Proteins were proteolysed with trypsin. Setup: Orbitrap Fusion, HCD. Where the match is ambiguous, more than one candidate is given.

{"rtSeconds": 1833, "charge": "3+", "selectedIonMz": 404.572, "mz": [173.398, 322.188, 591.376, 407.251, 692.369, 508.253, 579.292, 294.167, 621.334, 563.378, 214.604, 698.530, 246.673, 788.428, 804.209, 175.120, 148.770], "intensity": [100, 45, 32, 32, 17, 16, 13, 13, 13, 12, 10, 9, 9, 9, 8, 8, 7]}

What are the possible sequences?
{"RHLLALADFR": "99%"}

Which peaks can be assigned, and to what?
175.120	y1+
294.167	b2+
322.188	y2+
407.251	b3+
508.253	y4+
563.378	a5+
591.376	b5+
621.334	y5+
692.369	y6+
788.428	y7-NH3+

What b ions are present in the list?
b2, b3 and b5.

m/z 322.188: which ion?
At m/z 322.188: y2+, corresponding to the last 2 residues (FR), charge 1+.